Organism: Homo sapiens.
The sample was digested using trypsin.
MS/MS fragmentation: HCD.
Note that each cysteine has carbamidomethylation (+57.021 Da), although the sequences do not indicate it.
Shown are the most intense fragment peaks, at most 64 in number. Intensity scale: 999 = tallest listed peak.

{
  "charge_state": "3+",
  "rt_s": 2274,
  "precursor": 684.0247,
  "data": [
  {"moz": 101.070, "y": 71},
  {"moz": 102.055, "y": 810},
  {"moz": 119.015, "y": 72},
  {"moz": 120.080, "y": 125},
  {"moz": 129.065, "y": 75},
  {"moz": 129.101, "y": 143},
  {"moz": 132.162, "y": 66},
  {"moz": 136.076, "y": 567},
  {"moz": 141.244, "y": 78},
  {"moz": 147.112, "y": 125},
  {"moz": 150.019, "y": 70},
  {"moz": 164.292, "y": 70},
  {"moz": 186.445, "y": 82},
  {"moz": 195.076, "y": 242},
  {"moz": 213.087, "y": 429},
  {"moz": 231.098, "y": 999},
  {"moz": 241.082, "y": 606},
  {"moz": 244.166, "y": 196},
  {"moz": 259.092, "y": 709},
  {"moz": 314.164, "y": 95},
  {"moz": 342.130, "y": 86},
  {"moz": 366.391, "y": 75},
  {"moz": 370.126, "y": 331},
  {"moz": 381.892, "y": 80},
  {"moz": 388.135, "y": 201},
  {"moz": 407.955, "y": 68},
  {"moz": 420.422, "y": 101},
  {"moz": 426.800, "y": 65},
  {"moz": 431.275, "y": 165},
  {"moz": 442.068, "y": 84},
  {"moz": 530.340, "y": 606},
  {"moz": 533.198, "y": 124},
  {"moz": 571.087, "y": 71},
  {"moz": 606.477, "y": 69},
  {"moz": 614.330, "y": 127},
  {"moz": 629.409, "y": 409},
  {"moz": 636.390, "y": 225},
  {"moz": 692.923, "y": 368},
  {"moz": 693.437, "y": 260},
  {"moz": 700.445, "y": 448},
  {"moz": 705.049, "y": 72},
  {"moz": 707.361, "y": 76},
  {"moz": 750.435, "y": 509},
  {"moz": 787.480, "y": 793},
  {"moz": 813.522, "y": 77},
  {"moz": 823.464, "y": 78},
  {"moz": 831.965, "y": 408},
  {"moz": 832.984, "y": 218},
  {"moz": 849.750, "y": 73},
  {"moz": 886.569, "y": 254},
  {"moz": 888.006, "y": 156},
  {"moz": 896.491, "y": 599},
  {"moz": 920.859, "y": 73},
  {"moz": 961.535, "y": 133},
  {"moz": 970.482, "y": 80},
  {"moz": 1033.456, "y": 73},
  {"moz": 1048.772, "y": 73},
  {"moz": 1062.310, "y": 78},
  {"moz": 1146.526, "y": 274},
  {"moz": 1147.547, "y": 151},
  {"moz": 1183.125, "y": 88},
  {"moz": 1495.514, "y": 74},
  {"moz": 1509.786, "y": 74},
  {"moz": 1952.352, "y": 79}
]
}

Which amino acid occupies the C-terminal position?
It is lysine (K).

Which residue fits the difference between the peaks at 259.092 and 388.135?
Between the peaks lies a gap of 129.043, matching glutamate (E), for which the residue mass is 129.043.

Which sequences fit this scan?
  EEEYDIRTQVSAVVQRK: very strong, 99%

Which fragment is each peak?
101.070 immonium Q; 102.055 a1; 129.101 y1-H2O; 136.076 immonium Y; 147.112 y1; 231.098 a2; 241.082 b2-H2O; 259.092 b2; 370.126 b3-H2O; 388.135 b3; 431.275 y3; 530.340 y4; 629.409 y5; 692.923 y12 2+; 700.445 y6; 750.435 y13 2+; 787.480 y7; 831.965 y14 2+; 896.491 y15 2+

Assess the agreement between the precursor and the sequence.
Computed m/z 684.0236, giving +1.6 ppm error.